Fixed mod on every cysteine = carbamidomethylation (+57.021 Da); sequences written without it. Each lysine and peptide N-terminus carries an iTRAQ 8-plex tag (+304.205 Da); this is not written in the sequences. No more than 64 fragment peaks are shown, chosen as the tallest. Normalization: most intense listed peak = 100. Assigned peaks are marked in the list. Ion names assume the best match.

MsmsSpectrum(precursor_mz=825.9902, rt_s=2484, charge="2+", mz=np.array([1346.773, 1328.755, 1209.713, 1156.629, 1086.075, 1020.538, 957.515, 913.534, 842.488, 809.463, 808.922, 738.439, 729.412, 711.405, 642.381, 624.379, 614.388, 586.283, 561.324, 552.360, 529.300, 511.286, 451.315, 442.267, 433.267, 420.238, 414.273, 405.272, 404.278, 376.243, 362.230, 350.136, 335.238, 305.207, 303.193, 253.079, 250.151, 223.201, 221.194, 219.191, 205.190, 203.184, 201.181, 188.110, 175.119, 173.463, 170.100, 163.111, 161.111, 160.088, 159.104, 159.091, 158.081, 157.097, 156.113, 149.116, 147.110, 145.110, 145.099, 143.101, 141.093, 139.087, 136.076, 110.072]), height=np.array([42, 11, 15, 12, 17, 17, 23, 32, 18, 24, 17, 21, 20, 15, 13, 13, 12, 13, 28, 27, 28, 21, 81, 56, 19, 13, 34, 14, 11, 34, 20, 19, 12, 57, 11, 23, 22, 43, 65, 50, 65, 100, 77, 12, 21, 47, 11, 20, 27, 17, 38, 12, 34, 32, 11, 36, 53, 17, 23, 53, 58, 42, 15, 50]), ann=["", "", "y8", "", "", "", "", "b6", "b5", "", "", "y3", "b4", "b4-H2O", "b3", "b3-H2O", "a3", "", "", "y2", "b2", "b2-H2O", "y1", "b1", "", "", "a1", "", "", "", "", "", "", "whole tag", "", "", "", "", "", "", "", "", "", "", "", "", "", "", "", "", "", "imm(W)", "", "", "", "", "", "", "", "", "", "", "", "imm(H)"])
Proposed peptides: {"HSISLAWTK": "firm"}
Elemental formula: C62[13C]14H123N19[15N]2O19
Error: -3.4 ppm
Matched intensity: 28%
Bonds covered: 8 of 8
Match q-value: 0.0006
Neutral mass: 1649.966 Da

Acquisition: Source species: Sus scrofa domesticus. The sample: run type: fraction series; strain: Duroc x Landrace x Large White crossbred; material: longissimus dorsi skeletal muscle; multiplexed diets: control (1.31% lysine), lysine deficiency (0.83% lysine), lysine rescue, pooled reference; fraction: 8. Proteins were digested with trypsin. Fragmentation was carried out by HCD, with Orbitrap Fusion as the instrument.